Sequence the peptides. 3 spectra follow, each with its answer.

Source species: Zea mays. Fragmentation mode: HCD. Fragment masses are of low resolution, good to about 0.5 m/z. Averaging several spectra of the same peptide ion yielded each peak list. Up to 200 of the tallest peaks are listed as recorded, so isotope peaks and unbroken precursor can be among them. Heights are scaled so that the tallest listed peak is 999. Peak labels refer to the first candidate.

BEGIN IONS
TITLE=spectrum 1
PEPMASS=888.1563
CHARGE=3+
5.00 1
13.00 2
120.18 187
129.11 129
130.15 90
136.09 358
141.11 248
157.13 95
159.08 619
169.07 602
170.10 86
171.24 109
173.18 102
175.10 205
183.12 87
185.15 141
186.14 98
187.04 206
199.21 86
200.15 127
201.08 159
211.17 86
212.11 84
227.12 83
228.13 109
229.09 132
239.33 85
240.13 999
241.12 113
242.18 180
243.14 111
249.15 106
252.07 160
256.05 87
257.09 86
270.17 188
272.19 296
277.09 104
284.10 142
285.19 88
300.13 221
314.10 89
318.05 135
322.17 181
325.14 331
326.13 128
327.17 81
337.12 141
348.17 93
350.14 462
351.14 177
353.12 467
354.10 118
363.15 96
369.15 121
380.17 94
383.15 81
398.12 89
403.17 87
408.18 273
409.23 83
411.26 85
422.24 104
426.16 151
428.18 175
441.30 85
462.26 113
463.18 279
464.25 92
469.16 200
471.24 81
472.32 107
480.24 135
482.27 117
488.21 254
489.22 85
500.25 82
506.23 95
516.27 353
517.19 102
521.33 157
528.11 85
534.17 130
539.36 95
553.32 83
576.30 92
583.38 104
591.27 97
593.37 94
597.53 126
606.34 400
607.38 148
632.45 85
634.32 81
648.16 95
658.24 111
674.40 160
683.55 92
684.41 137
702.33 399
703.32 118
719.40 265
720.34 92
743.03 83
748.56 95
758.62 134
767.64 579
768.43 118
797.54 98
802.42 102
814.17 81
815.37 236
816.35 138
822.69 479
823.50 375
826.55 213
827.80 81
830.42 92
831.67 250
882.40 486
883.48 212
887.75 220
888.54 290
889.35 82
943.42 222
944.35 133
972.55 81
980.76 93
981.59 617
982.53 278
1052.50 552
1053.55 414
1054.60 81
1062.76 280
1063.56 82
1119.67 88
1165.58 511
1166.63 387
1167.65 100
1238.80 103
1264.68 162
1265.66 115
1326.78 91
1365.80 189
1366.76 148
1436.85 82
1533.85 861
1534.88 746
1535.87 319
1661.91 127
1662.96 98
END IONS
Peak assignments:
175.10	y1
322.17	y2
469.16	y3
606.34	y4
719.40	y5
882.40	y6
981.59	y7
1052.50	y8
1165.58	y9
1264.68	y10
1365.80	y11
683.55	y11^2+
1436.85	y12
1533.85	y13
767.64	y13^2+
1661.91	y14
831.67	y14^2+
1062.76	y17^2+
1238.80	y21^2+
187.04	b2
284.10	b3
426.16	b5
539.36	b6
702.33	b7
157.13	y1-18
169.07	b2-18
337.12	b4-18
408.18	b5-18
674.40	a7 or y11-18^2+
120.18	imm(F)
136.09	imm(Y)
159.08	imm(W)
409.23	b5-18 isotope
607.38	y4 isotope
703.32	b7 isotope
720.34	y5 isotope
883.48	y6 isotope
982.53	y7 isotope
1053.55	y8 isotope
1166.63	y9 isotope
1265.66	y10 isotope
1366.76	y11 isotope
1534.88	y13 isotope
1662.96	y14 isotope
What it could be:
1. SVPAALYWIQPATVLAVYLHFFR: 99%
Modifications: none | Formula: C132H192N30O29

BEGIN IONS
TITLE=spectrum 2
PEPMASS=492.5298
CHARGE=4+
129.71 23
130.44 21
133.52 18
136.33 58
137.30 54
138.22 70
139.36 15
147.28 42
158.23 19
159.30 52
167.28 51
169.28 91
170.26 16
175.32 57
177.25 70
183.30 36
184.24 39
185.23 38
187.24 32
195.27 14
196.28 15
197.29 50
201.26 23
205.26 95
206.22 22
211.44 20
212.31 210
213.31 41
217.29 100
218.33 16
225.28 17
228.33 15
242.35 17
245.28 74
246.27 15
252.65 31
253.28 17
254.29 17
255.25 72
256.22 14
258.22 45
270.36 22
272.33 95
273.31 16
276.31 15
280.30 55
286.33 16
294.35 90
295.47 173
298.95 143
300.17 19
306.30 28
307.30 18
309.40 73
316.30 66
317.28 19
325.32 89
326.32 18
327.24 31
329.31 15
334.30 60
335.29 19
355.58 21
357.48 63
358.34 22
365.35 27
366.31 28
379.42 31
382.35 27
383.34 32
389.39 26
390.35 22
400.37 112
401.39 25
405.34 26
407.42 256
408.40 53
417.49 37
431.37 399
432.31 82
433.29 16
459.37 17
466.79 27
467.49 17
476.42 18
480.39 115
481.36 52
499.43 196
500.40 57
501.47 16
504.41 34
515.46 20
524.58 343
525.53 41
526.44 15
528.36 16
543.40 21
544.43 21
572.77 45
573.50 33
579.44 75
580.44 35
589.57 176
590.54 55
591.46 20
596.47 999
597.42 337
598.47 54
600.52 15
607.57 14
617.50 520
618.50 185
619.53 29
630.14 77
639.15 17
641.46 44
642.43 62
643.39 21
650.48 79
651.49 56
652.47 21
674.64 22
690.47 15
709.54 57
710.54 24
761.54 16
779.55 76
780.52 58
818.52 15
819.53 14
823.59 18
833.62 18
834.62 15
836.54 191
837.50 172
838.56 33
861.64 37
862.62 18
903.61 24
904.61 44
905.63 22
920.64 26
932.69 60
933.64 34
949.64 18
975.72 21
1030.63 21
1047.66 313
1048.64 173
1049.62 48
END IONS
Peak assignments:
175.32	y1
272.33	y2
400.37	y3
499.43	y4
596.47	y5
298.95	y5^2+
709.54	y6
920.64	y8
270.36	b2
407.42	b3
504.41	b4
617.50	b5
861.64	b7
431.37	b7^2+
932.69	b8
1047.66	b9
524.58	b9^2+
389.39	b3-18
589.57	a5
401.39	y3 isotope
408.40	b3 isotope
500.40	y4 isotope
597.42	y5 isotope
618.50	b5 isotope
710.54	y6 isotope
862.62	b7 isotope
933.64	b8 isotope
1048.64	b9 isotope
What it could be:
1. RIHPLPFADPNLPVQPR: 99%
Modifications: none | Formula: C91H143N27O22

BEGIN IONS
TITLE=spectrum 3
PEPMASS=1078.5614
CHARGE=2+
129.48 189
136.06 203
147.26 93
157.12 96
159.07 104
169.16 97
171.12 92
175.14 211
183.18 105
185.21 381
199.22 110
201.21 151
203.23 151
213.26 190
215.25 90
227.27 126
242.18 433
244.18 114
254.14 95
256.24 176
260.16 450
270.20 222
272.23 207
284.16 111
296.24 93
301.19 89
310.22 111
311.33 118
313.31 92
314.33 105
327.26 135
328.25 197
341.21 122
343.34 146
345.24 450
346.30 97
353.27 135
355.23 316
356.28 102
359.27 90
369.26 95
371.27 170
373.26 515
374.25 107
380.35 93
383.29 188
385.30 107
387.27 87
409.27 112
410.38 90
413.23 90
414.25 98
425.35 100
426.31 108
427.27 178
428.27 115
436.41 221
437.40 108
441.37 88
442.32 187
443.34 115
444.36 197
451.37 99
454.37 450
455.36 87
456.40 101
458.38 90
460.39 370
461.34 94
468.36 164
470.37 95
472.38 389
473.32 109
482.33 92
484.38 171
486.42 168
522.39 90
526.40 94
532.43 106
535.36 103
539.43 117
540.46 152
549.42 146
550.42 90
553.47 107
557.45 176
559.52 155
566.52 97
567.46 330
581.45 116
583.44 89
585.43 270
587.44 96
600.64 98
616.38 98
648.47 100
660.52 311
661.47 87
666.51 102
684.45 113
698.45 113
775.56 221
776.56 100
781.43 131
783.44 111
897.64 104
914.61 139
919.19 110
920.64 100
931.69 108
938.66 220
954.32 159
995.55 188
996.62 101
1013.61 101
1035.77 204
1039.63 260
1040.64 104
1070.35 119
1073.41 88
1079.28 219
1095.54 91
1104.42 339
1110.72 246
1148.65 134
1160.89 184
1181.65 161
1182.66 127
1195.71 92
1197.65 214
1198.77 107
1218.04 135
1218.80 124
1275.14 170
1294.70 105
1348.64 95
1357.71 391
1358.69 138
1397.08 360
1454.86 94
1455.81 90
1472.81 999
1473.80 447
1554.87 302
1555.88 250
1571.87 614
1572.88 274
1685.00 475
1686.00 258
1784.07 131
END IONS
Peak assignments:
147.26	y1
460.39	y4
559.52	y5
660.52	y6
775.56	y7
938.66	y8
1039.63	y9
1110.72	y10
1197.65	y11
1357.71	y12
1472.81	y13
1571.87	y14
1685.00	y15
1784.07	y16
203.23	b2
260.16	b3
472.38	b5
585.43	b6
684.45	b7
442.32	y4-18
185.21	b2-18
355.23	b4-18
454.37	b5-18
567.46	b6-18
666.51	b7-18
781.43	b8-18
175.14	a2
345.24	a4
444.36	a5
557.45	a6
242.18	b3-18 or y2-18
373.26	b4 or y3
136.06	imm(Y)
455.36	b5-18 isotope
461.34	y4 isotope
473.32	b5 isotope
661.47	y6 isotope
776.56	y7 isotope
1040.64	y9 isotope
1198.77	y11 isotope
1358.69	y12 isotope
1473.80	y13 isotope
1572.88	y14 isotope
1686.00	y15 isotope
What it could be:
1. TTGLVLVDC(cam)SATYDTVSLLK: 99%
Modifications: carbamidomethylation on C9 | Formula: C94H158N22O33S